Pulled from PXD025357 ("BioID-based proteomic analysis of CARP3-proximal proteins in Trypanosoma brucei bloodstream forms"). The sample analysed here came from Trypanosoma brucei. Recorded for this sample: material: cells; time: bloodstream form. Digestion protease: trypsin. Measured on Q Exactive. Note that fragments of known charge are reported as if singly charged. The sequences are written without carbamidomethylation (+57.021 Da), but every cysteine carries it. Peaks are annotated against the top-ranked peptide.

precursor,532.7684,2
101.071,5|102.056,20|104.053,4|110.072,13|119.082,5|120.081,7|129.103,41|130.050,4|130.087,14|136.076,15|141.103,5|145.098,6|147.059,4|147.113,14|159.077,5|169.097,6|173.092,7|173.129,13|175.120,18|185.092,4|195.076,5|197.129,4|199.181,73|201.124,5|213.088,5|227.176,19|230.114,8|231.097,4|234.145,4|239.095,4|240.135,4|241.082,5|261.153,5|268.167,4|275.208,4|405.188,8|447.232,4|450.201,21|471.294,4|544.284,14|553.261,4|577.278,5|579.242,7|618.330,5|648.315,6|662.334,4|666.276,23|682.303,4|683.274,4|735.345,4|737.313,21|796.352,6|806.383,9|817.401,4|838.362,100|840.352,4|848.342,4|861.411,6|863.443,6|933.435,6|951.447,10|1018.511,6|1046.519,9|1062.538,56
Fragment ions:
ion	m/z
y1	147.113
y3	450.201
y4	579.242
y5	666.276
y6	737.313
y7	838.362
y8	951.447
b2	227.176
y1-H2O	129.103
y1-NH3	130.087
y8-H2O	933.435
a2	199.181
internal TA-CO	145.098
internal AS	159.077
internal TA	173.092
Imm-E	102.056
Candidate: IITASECE[+14.0157]K (fairly high, 90%)
Mods: methylation on E8
Formula: C44H77N11O17S
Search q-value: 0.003
Protein match: Uncharacterized protein (Tb11.02.0350, Q386N5)
Species: Trypanosoma brucei
Precursor neutral mass: 1063.522 Da